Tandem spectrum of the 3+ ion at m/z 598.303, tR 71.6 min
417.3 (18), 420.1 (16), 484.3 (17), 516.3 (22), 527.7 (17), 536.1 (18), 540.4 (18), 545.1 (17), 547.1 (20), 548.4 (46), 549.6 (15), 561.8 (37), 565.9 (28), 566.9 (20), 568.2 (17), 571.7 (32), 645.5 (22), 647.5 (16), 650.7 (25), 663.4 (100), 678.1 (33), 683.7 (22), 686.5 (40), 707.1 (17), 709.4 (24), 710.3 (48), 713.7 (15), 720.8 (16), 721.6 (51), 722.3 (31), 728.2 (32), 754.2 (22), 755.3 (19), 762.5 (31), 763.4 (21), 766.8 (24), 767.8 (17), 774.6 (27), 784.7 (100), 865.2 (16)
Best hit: M[Oxidation]IDRLEKEVDMLER
Probability correct: 99%
Formula: C74H129N21O26S2
Theoretical neutral mass: 1791.8859 Da
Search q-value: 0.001
Species: Haloferax volcanii
Stretches of unproven order: M1-D3, R4-E6, K7-E8, L12-R14
Fragment matches:
417.3  y_3
548.4  y_4
663.4  y_5
762.5  y_6
709.4  y_11++
774.6  b_6
516.3  b_8++
565.9  b_9++ or y_9-H2O++
645.5  b_5 or y_5-H2O
549.6  y_4 isotope

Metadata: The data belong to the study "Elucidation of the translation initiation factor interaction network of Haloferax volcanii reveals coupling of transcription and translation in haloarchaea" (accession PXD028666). The specimen is from Haloferax volcanii. Conditions of this sample: material: cytoplasmic extract, nickel affinity eluate; extract: His6-tag co-affinity isolation, tryptic digest. The proteins had been digested by trypsin. Instrument and fragmentation method: LTQ Orbitrap Velos, CID. Expect fragment mass errors of up to 0.5 m/z.